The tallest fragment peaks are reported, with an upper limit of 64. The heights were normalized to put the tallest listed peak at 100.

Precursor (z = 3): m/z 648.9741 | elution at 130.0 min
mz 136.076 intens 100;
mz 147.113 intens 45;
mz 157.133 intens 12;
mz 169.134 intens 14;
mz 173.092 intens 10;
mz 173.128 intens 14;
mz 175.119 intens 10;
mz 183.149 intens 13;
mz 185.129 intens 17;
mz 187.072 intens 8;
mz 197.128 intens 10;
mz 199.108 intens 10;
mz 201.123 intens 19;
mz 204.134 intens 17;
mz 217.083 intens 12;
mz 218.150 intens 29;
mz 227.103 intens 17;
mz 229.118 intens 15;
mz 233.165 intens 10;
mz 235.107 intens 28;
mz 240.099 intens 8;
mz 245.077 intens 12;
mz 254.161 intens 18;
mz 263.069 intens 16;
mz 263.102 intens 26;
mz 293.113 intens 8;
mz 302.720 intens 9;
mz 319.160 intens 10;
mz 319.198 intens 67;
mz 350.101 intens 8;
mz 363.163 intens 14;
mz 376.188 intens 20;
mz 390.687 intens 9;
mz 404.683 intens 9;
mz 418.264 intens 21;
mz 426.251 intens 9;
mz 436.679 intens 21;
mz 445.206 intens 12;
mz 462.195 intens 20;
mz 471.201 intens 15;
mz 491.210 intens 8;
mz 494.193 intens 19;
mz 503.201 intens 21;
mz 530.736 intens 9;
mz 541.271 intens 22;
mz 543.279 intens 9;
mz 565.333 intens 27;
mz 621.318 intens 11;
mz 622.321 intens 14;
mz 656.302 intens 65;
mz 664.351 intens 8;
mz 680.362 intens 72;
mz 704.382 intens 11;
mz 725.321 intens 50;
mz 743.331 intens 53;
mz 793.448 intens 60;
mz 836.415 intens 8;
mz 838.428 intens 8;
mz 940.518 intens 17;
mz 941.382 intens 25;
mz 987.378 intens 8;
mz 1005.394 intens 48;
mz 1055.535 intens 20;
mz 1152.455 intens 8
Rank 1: RPTADDSM[Oxidation]DFLDFVTAK
Probability: 99%
PTMs: oxidation on M8 | Precursor mass error: +3.6 ppm | Source protein: Nucleolar protein 16 (CELE_F49E2.5, A0A4V0IKJ7) | Position in protein: 567-583 | Protein's organism: Caenorhabditis elegans | Observed mass: 1943.900 Da | Order not fixed by the main ion series: R1-P2, T3-A4
Identified fragments: 147.113 (y1), 218.150 (y2), 319.198 (y3), 418.264 (y4), 565.333 (y5), 680.362 (y6), 793.448 (y7), 940.518 (y8), 1055.535 (y9), 254.161 (b2), 426.251 (b4), 541.271 (b5), 656.302 (b6), 743.331 (b7), 1005.394 (b9), 503.201 (b9++), 1152.455 (b10), 201.123 (y2-NH3), 725.321 (b7-H2O), 363.163 (b7-H2O++), 436.679 (b8-H2O++), 987.378 (b9-H2O), 494.193 (b9-H2O++), 173.092 (internal TA), 187.072 (internal AD), 199.108 (internal PT), 229.118 (internal LD), 235.107 (internal DF-CO), 263.069 (internal M[Oxidation]D), 263.102 (internal DF), 350.101 (internal DSM[Oxidation]), 376.188 (internal DFL), 491.210 (internal DFLD)

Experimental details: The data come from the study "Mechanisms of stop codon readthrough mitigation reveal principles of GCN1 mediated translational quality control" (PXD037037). Organisms in this study: Caenorhabditis elegans and Homo sapiens. Proteins were cut into peptides with trypsin. Acquisition: HCD on Q Exactive HF.